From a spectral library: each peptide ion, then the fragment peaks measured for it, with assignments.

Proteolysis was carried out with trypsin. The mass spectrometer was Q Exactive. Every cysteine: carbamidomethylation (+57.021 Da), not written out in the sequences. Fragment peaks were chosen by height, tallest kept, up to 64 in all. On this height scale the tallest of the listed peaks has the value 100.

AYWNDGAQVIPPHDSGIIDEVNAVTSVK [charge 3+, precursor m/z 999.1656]
101.071 | 4.1 "imm Q"
110.072 | 9.4 "imm H"
129.103 | 4.4 "y1-H2O"
130.086 | 4.1 "y1-NH3"
132.081 | 5.4
136.076 | 17.6 "imm Y"
147.113 | 7.6 "y1"
159.092 | 52.8 "imm W"
170.060 | 3.3
191.081 | 2.1
200.103 | 2.5 "internal-AQ"
207.112 | 16.0 "a2"
228.134 | 2.7 "internal-QV"
230.078 | 1.7 "internal-ND"
235.113 | 4.0
244.093 | 1.6 "internal-DGA"
246.181 | 4.1 "y2"
253.093 | 3.2 "internal-HD"
257.124 | 4.8 "internal-GAQ"
259.123 | 1.9
270.145 | 3.2
284.102 | 4.8
285.155 | 1.6 "internal-VNA"
287.098 | 2.2 "internal-NDG"
301.129 | 3.6 "internal-WN"
333.213 | 6.3 "y3"
350.148 | 4.0 "internal-YW"
356.194 | 4.7 "internal-GAQV"
358.136 | 3.4 "internal-NDGA"
372.152 | 4.6 "internal-DGAQ"
399.130 | 4.0
416.158 | 4.1
434.261 | 16.1 "y4"
447.200 | 8.2 "internal-PPHD"
469.169 | 1.9
471.219 | 5.7
533.326 | 3.6 "y5"
568.239 | 2.5
585.264 | 3.7
604.363 | 1.7 "y6"
673.824 | 2.7
676.340 | 3.8
690.253 | 2.1 "b6-NH3"
704.338 | 8.4
718.409 | 2.8 "y7"
817.422 | 6.5
842.931 | 2.4
930.972 | 5.4 "y18-NH3²⁺"
932.441 | 4.5
946.516 | 5.4 "y9"
1061.490 | 7.3
1061.510 | 13.0
1160.557 | 9.2
1174.627 | 5.5 "y11"
1274.601 | 17.9
1345.632 | 20.9
1431.750 | 7.2 "y14"
1444.704 | 4.6
1546.769 | 4.0 "y15"
1683.845 | 16.8 "y16"
1762.878 | 2.5 "y17-H2O"
1780.888 | 8.2 "y17"
1877.924 | 8.4
1877.958 | 100.0 "y18"
Estimated confidence: 99%

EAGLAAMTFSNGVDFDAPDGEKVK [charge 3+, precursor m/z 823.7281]
102.054 | 18.1 "a1"
104.054 | 23.6 "imm M"
120.081 | 70.5 "imm F"
127.087 | 8.4
129.103 | 68.9 "y1-H2O"
130.087 | 10.2 "y1-NH3"
136.076 | 11.4
143.118 | 30.7 "internal-GL-CO"
147.114 | 20.2 "y1"
155.082 | 22.8
171.113 | 13.2 "internal-GL"
175.090 | 8.6 "internal-AM-CO"
183.077 | 76.2 "b2-H2O"
197.128 | 8.4
199.181 | 12.9
201.087 | 23.5 "b2"
203.085 | 14.3 "internal-AM"
212.103 | 37.4
213.088 | 11.5 "internal-PD"
215.086 | 15.7 "internal-MT-H2O"
221.129 | 27.1 "internal-TF-CO"
227.176 | 9.0
233.096 | 17.3 "internal-MT"
235.108 | 23.3 "internal-FS"
240.098 | 12.8 "b3-H2O"
242.150 | 28.3 "internal-AGL"
246.181 | 9.8 "y2"
249.124 | 18.4 "internal-TF"
258.109 | 62.0 "b3"
263.102 | 10.2 "internal-DF"
270.109 | 7.7 "internal-PDG"
272.124 | 8.4 "internal-GVD"
274.121 | 7.9 "internal-AAM"
284.125 | 7.6 "internal-DAP"
286.122 | 6.9 "internal-AMT-H2O"
304.133 | 11.4 "internal-AMT"
313.151 | 9.0
313.188 | 14.6 "internal-AGLA"
325.188 | 57.1
343.198 | 13.6
345.177 | 38.8
353.183 | 54.1 "b4-H2O"
362.154 | 6.6
374.277 | 20.5 "y3"
375.171 | 6.2 "internal-AAMT"
396.224 | 13.4
399.152 | 23.6 "internal-DAPD"
414.237 | 19.5 "internal-GEKV"
424.221 | 39.1 "b5-H2O"
495.259 | 14.4 "b6-H2O"
527.249 | 34.5 "internal-PDGEK"
560.342 | 52.8 "y5"
626.315 | 18.9 "internal-PDGEKV"
697.348 | 13.9
772.422 | 100.0 "y7"
843.460 | 85.0 "y8"
958.474 | 33.5 "y9"
1105.558 | 21.0 "y10"
1106.545 | 22.9 "y21²⁺"
1220.581 | 67.1 "y11"
1222.570 | 11.5
1376.667 | 22.2 "y13"
1577.731 | 6.8 "y15"
1578.756 | 8.7
Estimated confidence: 99%